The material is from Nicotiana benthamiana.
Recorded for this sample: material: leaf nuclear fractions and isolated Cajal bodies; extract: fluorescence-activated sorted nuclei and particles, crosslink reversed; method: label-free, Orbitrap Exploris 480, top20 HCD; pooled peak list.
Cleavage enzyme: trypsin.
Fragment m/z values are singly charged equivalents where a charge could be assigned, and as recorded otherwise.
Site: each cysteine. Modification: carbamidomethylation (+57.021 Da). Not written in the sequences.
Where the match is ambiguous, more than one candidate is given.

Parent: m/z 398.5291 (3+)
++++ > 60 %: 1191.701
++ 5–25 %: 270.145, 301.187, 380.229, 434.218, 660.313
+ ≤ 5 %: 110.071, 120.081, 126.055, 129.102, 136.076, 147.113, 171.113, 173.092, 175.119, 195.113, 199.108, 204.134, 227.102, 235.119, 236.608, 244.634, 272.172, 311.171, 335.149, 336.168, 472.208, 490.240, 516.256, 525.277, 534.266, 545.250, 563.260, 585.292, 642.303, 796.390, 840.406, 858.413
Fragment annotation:
- imm H, 110.071
- a_2, 171.113
- y_1, 175.119
- b_2, 199.108
- y_2, 335.149
- b_3, 336.168
- y_3, 434.218
- b_5-H2O, 516.256
- b_5, 534.266
- y_4-H2O, 545.250
- y_4, 563.260
- y_5-H2O, 642.303
- y_5, 660.313
- y_7-H2O, 840.406
- y_7, 858.413
Proposed peptide: TPHPTPEVCR, 99%
Modifications: only the fixed ones
Elemental formula: C50H80N16O16S
Theoretical neutral mass: 1192.5659 Da
Precursor mass error: -0.4 ppm
Explained intensity: 20%
Source protein: Uncharacterized protein LOC104218837 (LOC104218837, A0A1U7VZA6)
Location: 388-397
Precursor neutral mass: 1192.565 Da
Order not shown by the fragments: T1-P2, P4-T5